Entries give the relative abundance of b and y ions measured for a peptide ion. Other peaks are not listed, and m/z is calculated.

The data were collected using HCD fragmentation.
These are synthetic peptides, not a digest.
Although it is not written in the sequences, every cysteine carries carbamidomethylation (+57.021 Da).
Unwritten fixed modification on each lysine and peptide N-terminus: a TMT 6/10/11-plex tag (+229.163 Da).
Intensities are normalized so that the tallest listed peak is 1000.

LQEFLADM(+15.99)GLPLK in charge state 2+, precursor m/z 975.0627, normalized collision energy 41
343.254 = 470 (b1)
376.276 = 650 (y1)
471.313 = 370 (b2)
489.360 = 80 (y2)
586.413 = 1000 (y3)
600.355 = 630 (b3)
699.497 = 60 (y4)
747.424 = 520 (b4)
756.518 = 120 (y5)
860.508 = 290 (b5)
903.553 = 30 (y6)
931.545 = 150 (b6)
1018.580 = 50 (y7)
1046.572 = 310 (b7)
1193.607 = 10 (b8)
1250.629 = 20 (b9)
1363.713 = 10 (b10)

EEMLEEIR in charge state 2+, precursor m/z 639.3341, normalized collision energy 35
175.119 = 560 (y1)
288.203 = 1000 (y2)
359.213 = 200 (b1)
417.246 = 170 (y3)
488.255 = 300 (b2)
619.296 = 380 (b3)
659.372 = 40 (y5)
732.380 = 350 (b4)
790.413 = 230 (y6)
861.423 = 480 (b5)
919.455 = 120 (y7)
990.465 = 460 (b6)
1103.549 = 70 (b7)

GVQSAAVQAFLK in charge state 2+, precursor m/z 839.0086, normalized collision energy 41
287.192 = 530 (b1)
376.276 = 600 (y1)
386.260 = 500 (b2)
489.360 = 350 (y2)
514.319 = 510 (b3)
601.351 = 510 (b4)
636.428 = 300 (y3)
672.388 = 700 (b5)
707.465 = 250 (y4)
743.425 = 1000 (b6)
835.524 = 170 (y5)
842.493 = 480 (b7)
934.592 = 100 (y6)
970.552 = 360 (b8)
1005.629 = 80 (y7)
1041.589 = 200 (b9)
1076.667 = 50 (y8)
1163.699 = 50 (y9)
1188.657 = 90 (b10)
1291.757 = 30 (y10)
1301.741 = 20 (b11)

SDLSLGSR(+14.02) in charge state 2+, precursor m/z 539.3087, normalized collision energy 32
189.135 = 670 (y1)
276.167 = 30 (y2)
317.202 = 160 (b1)
333.188 = 90 (y3)
432.229 = 1000 (b2)
446.272 = 60 (y4)
533.304 = 190 (y5)
545.313 = 220 (b3)
632.345 = 360 (b4)
646.388 = 860 (y6)
745.429 = 310 (b5)
761.415 = 170 (y7)
802.451 = 350 (b6)
889.483 = 310 (b7)

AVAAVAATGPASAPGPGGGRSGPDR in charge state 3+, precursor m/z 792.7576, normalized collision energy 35
175.119 = 1000 (y1)
301.207 = 450 (b1)
344.180 = 20 (y6++)
372.691 = 20 (y7++)
387.199 = 30 (y3)
400.276 = 380 (b2)
401.202 = 20 (y8++)
444.220 = 110 (y4)
471.313 = 370 (b3)
478.239 = 110 (y10++)
506.750 = 20 (y11++)
531.252 = 140 (y5)
542.350 = 620 (b4)
555.276 = 620 (y12++)
590.794 = 160 (y13++)
634.311 = 90 (y14++)
641.418 = 720 (b5)
712.456 = 630 (b6)
718.355 = 160 (y16++)
746.866 = 240 (y17++)
783.493 = 540 (b7)
797.390 = 170 (y18++)
832.909 = 180 (y19++)
868.427 = 310 (y20++)
884.540 = 420 (b8)
917.961 = 210 (y21++)
941.562 = 320 (b9)
953.480 = 360 (y22++)
955.470 = 40 (y10)
967.026 = 30 (b21++)
988.998 = 480 (y23++)
1012.492 = 30 (y11)
1038.533 = 330 (y24++)
1101.577 = 550 (b24++)
1109.545 = 430 (y12)
1180.582 = 30 (y13)
1196.684 = 70 (b12)
1267.721 = 80 (b13)
1435.704 = 20 (y16)

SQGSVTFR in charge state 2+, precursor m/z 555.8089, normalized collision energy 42
175.119 = 1000 (y1)
317.202 = 240 (b1)
322.187 = 140 (y2)
423.235 = 70 (y3)
445.261 = 160 (b2)
502.282 = 220 (b3)
522.303 = 40 (y4)
589.314 = 760 (b4)
609.336 = 40 (y5)
666.357 = 150 (y6)
688.383 = 400 (b5)
789.430 = 260 (b6)
794.416 = 100 (y7)